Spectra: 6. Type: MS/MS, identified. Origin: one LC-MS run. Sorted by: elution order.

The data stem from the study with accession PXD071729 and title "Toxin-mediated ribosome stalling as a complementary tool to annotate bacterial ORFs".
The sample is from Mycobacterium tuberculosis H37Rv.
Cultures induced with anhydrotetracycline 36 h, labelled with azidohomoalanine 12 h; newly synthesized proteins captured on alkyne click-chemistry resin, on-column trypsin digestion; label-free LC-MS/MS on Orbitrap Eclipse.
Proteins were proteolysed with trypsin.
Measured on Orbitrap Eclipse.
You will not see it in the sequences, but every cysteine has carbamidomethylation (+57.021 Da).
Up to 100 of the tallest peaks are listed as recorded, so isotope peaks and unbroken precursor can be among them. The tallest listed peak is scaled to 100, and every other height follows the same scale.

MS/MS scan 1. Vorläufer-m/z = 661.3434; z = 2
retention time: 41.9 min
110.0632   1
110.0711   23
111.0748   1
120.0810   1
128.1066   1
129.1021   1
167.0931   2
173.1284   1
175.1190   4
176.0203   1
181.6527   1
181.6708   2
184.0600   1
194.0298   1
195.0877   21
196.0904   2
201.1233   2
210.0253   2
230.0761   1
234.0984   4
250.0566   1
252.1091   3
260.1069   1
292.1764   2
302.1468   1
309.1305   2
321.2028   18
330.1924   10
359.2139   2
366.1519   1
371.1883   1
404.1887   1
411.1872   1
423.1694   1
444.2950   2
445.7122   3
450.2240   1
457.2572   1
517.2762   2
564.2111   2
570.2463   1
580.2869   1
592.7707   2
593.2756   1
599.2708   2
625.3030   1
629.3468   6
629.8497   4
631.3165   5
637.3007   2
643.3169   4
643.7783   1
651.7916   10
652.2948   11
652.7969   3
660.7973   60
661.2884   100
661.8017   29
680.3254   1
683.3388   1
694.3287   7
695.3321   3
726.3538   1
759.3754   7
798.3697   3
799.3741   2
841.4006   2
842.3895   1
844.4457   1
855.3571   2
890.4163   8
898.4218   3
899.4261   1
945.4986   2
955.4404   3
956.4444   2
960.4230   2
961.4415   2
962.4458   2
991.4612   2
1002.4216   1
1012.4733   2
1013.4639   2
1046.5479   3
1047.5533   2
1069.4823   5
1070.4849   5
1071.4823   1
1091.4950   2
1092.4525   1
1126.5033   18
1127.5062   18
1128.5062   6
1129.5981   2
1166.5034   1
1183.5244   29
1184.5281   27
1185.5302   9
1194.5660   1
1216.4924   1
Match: KM(+15.99)TTDAVDVVAR
Estimated confidence: 0.90
PTMs: oxidation on M2
Precursor mass error: +1.1 ppm
Explained intensity: 4%
Observed mass: 1320.672 Da
Ions assigned: y1 = 175.1190, y4 = 444.2950, p-CH4SO++ = 629.3468, p-CH4SO++ isotope = 629.8497, y8 = 844.4457, y9 = 945.4986, b9-NH3 = 960.4230, y10 = 1046.5479, y10 isotope = 1047.5533
Likely interfering peptide: HGGGGGGFGGGGFGSR (2+), giving b2 = 195.0877, b3 = 252.1091, b4 = 309.1305, b5 = 366.1519, y6 = 580.2869, y7 = 637.3007, y8 = 694.3287, y9 = 841.4006, y10 = 898.4218, y11 = 955.4404, b13 = 1002.4216, y13 = 1069.4823, y14 = 1126.5033, y15 = 1183.5244

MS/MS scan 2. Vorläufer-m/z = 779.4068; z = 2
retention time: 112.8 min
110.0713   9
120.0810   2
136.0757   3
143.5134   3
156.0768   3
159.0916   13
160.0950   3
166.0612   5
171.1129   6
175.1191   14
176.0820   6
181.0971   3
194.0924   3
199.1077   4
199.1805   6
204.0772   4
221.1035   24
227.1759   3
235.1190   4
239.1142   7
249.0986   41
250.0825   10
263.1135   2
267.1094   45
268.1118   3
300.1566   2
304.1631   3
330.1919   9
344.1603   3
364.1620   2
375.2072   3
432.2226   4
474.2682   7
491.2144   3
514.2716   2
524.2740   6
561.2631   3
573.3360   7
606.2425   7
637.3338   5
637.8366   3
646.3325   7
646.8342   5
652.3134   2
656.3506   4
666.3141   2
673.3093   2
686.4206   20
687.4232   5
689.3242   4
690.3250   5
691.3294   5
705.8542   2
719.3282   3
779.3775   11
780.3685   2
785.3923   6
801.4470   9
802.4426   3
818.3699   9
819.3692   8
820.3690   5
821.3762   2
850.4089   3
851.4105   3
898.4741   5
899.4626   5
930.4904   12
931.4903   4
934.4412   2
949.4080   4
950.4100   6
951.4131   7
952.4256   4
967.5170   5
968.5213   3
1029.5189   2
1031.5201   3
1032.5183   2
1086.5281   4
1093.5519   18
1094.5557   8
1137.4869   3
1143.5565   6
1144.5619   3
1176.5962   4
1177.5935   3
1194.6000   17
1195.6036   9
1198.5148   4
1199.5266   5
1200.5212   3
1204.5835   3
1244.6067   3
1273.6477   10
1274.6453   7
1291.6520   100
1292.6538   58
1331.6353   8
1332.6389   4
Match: ILSTGGMLEAAHTTR
Estimated confidence: 0.90
PTMs: none
Precursor mass error: +0.6 ppm
Explained intensity: 11%
Observed mass: 1556.799 Da
Ions assigned: imm. H = 110.0713, y1 = 175.1191, a2 = 199.1805, b2 = 227.1759, y4 = 514.2716, y6 = 656.3506, y13++ = 666.3141, y7 = 785.3923, y8 = 898.4741, y9 = 1029.5189, y10 = 1086.5281, y11 = 1143.5565, y11 isotope = 1144.5619, y12 = 1244.6067, y13 = 1331.6353, y13 isotope = 1332.6389
Likely interfering peptide: EHPTYEDIVGLER (2+), giving b2 = 267.1094, y2 = 304.1631, b3 = 364.1620, y4 = 474.2682, y5 = 573.3360, y6 = 686.4206, y7 = 801.4470, y8 = 930.4904, y9 = 1093.5519, y10 = 1194.6000, y11 = 1291.6520

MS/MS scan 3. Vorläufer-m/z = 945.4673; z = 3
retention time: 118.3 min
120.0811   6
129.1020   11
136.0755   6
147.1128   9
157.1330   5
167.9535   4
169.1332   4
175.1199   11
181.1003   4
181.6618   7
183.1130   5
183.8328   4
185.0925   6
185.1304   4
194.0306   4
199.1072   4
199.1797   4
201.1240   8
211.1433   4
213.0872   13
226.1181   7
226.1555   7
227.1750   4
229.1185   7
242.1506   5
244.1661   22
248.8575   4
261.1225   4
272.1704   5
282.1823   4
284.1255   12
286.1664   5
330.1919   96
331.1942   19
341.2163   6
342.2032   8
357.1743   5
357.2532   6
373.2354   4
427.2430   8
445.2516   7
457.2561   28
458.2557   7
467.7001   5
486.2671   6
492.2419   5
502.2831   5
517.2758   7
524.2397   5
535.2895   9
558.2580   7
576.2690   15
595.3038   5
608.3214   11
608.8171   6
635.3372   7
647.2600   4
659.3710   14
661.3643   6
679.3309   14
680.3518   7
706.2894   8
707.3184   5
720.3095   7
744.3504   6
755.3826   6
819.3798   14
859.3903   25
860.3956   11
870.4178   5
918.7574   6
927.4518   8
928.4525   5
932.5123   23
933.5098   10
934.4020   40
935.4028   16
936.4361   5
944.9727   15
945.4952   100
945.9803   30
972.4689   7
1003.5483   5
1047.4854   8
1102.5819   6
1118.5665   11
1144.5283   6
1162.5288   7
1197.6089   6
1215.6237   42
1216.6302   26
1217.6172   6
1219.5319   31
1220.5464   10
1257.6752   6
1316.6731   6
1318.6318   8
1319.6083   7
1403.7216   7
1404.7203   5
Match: IALM(+15.99)CDVDIDGVISTPDAPSIYDIPK
Estimated confidence: 0.99
PTMs: oxidation on M4
Precursor mass error: +1.2 ppm
Explained intensity: 38%
Observed mass: 2833.380 Da
Ions assigned: y1-H2O = 129.1020, imm. Y = 136.0755, y1 = 147.1128, a2 = 157.1330, b2 = 185.1304, y2-H2O = 226.1555, y2 = 244.1661, PDA internal = 284.1255, y3 = 357.2532, b4-H2O = 427.2430, b4 = 445.2516, y9++ = 502.2831, PSIYD internal = 576.2690, y11++ = 608.3214, y5 = 635.3372, b6 = 720.3095, b7-CH4SO = 755.3826, b7 = 819.3798, y8 = 932.5123, y8 isotope = 933.5098, b8 = 934.4020, b8 isotope = 935.4028, y9 = 1003.5483, b9 = 1047.4854, y10 = 1118.5665, b10 = 1162.5288, y11-H2O = 1197.6089, y11 = 1215.6237, y11 isotope = 1216.6302, b11 = 1219.5319, y12 = 1316.6731, b12 = 1318.6318, y13 = 1403.7216, y13 isotope = 1404.7203

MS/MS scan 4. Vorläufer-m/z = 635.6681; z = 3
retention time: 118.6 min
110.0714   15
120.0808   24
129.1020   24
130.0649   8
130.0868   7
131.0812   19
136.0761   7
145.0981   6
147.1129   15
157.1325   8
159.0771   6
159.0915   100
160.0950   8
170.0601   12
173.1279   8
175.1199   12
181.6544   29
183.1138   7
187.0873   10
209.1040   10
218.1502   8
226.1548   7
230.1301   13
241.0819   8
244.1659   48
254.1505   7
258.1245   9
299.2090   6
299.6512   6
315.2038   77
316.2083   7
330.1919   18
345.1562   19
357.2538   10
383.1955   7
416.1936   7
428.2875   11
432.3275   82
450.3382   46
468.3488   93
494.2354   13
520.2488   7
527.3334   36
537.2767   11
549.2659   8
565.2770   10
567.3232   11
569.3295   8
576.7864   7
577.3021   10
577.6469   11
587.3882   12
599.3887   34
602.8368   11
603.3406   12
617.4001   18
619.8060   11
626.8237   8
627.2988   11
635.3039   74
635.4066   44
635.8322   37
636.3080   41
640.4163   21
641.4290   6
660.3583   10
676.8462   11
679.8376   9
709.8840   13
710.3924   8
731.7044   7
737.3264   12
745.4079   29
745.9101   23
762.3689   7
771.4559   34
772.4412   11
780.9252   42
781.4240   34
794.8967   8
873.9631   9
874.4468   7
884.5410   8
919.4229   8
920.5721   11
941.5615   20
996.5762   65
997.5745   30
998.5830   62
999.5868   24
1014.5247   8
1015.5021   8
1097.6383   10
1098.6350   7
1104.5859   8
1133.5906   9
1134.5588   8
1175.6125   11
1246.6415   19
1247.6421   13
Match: SAWAAVDAHPEGVSVLPAK
Estimated confidence: 0.99
PTMs: none
Precursor mass error: +1.7 ppm
Explained intensity: 32%
Observed mass: 1903.982 Da
Ions assigned: imm. H = 110.0714, y1-H2O = 129.1020, y1-NH3 = 130.0868, a2 = 131.0812, y1 = 147.1129, b2 = 159.0771, imm. W = 159.0915, imm. W isotope = 160.0950, y2 = 218.1502, y3 = 315.2038, y3 isotope = 316.2083, b3 = 345.1562, PEGV internal = 383.1955, b4 = 416.1936, y4 = 428.2875, y11++ = 567.3232, y12++ = 602.8368, y12++ isotope = 603.3406, y13++ = 660.3583, y14++ = 709.8840, y15++ = 745.4079, y15++ isotope = 745.9101, y16++ = 780.9252, y16++ isotope = 781.4240, y17++ = 873.9631, y10 = 996.5762, y10 isotope = 997.5745
Likely interfering peptide: ATVGGLMLPVGVR (2+), giving y1 = 175.1199, y5 = 527.3334, y6 = 640.4163, y7 = 771.4559, y8 = 884.5410, y9 = 941.5615, y10 = 998.5830

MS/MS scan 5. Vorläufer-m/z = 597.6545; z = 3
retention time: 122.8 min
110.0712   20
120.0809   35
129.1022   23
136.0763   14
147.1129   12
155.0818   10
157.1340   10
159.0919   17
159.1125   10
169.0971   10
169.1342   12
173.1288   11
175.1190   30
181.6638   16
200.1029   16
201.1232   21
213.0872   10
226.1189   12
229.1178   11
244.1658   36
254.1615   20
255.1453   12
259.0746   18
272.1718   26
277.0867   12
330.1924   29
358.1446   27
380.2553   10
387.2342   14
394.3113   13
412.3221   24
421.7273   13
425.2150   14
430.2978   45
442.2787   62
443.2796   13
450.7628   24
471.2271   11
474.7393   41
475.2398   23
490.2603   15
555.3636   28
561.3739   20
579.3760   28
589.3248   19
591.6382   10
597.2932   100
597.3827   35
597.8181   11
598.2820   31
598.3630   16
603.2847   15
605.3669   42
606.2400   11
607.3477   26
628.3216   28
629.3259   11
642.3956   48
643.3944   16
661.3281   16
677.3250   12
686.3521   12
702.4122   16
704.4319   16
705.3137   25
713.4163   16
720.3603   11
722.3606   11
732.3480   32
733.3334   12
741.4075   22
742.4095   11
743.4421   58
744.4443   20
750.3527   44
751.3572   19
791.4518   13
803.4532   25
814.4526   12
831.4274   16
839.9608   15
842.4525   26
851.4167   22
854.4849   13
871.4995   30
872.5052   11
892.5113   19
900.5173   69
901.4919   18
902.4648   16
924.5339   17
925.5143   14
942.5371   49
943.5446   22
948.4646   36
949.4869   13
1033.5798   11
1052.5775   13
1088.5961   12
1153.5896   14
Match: EM(+15.99)VLNFVAQTSLGLPR
Estimated confidence: 0.99
PTMs: oxidation on M2
Precursor mass error: +1.1 ppm
Explained intensity: 35%
Observed mass: 1789.942 Da
Ions assigned: imm. F = 120.0809, y1 = 175.1190, b2-CH4SO = 213.0872, y2-H2O = 254.1615, y2-NH3 = 255.1453, b2-H2O = 259.0746, y2 = 272.1718, b2 = 277.0867, b3-H2O = 358.1446, y4 = 442.2787, y4 isotope = 443.2796, b4-H2O = 471.2271, y5 = 555.3636, b5 = 603.2847, y6 = 642.3956, y6 isotope = 643.3944, b6-CH4SO = 686.3521, a6 = 722.3606, b6-H2O = 732.3480, b6-NH3 = 733.3334, y7 = 743.4421, y7 isotope = 744.4443, b6 = 750.3527, b6 isotope = 751.3572, y8-NH3 = 854.4849, y8 = 871.4995, y8 isotope = 872.5052, y9-H2O = 924.5339, y9-NH3 = 925.5143, y9 = 942.5371, y9 isotope = 943.5446

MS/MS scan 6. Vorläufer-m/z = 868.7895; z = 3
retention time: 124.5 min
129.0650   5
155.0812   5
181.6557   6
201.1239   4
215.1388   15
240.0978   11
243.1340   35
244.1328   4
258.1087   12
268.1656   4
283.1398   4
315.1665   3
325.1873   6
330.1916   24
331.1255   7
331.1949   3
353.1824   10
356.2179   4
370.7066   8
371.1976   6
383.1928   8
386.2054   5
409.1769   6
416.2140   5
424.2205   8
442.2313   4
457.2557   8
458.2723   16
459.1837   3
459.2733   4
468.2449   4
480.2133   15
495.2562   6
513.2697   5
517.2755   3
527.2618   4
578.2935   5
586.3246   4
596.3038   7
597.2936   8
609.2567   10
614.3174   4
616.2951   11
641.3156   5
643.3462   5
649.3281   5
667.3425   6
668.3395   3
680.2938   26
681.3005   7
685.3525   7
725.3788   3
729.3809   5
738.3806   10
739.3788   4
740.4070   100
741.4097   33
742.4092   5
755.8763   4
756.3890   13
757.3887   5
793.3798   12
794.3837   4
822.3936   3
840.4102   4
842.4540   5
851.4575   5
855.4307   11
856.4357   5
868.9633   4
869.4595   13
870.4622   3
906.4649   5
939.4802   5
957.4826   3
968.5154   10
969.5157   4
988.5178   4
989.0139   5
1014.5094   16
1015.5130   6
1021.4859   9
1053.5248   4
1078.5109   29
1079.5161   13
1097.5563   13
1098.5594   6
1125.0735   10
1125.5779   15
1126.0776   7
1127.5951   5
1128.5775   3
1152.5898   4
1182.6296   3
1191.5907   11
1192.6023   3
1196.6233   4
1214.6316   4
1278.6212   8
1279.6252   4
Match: LELPGIDVDKDVNVELDPGQPVSR
Estimated confidence: 0.90
PTMs: none
Precursor mass error: +0.9 ppm
Explained intensity: 39%
Observed mass: 2603.347 Da
Ions assigned: a2 = 215.1388, b2 = 243.1340, LPG internal = 268.1656, PGQ internal = 283.1398, QPV internal = 325.1873, b3 = 356.2179, y7++ = 370.7066, PGID internal = 383.1928, y4 = 458.2723, y4 isotope = 459.2733, y5 = 586.3246, y6 = 643.3462, y7 = 740.4070, y7 isotope = 741.4097, y7 2nd isotope = 742.4092, y8 = 855.4307, y8 isotope = 856.4357, y9 = 968.5154, y9 isotope = 969.5157, y10 = 1097.5563, y10 isotope = 1098.5594, y21++ = 1125.0735, y21++ isotope = 1125.5779, y21++ 2nd isotope = 1126.0776, y11 = 1196.6233
Likely interfering peptide: EQIAATAAISAGDQSIGDLIAEAM(+15.99)DK (3+), giving b2 = 258.1087, y3 = 409.1769, b4 = 442.2313, y4 = 480.2133, b5 = 513.2697, y5 = 609.2567, b6 = 614.3174, y6 = 680.2938, b7 = 685.3525, b8 = 756.3890, y7 = 793.3798, y8 = 906.4649, y9 = 1021.4859, y10 = 1078.5109, y11 = 1191.5907, y12 = 1278.6212